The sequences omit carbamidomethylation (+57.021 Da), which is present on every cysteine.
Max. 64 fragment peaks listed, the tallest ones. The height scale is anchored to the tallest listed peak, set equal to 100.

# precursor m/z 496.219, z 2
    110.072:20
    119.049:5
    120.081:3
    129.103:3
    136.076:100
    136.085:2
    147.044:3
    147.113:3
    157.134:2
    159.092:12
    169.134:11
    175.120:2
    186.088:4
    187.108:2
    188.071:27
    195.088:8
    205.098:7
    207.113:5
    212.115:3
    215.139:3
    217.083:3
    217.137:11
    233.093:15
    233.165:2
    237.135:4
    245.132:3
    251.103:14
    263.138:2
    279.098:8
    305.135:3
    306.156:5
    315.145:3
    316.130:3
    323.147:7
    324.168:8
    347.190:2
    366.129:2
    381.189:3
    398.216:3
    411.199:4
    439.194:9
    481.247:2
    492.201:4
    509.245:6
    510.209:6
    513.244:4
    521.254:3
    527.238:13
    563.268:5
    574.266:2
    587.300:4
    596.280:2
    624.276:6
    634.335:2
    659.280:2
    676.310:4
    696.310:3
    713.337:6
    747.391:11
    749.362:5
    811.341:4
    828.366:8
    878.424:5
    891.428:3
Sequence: YDSVHGQW, probability 99%
Calculated monoisotopic mass: 990.4195 Da; Matched intensity: 58%; Bond coverage: 6 of 7; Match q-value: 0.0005; Neutral mass: 990.423 Da
Explained peaks:
110.072	immonium H
136.076	immonium Y
159.092	immonium W
186.088	GQ internal
187.108	SV internal
195.088	HG internal
205.098	y(1)
237.135	VH internal
251.103	a(2)
279.098	b(2)
306.156	SVH-H2O internal
315.145	y(2)-H2O
316.130	y(2)-NH3
323.147	HGQ internal
324.168	SVH internal
366.129	b(3)
381.189	SVHG internal
439.194	DSVH internal
510.209	y(4)-NH3
527.238	y(4)
659.280	b(6)
696.310	y(6)-NH3
713.337	y(6)
811.341	y(7)-NH3
828.366	y(7)

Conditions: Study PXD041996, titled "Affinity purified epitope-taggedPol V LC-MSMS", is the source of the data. The origin of the sample is Arabidopsis thaliana. Recorded for this sample: strain: T87 cell line; material: cultured cells; genotype: stably expressing 3xFLAG-10xHis-NRPE1 and GFP; extract: anti-FLAG affinity purified Pol V complex; medium: JPL3 medium. Enzyme used for proteolysis: trypsin. MS2 spectra: HCD, acquired on Q Exactive.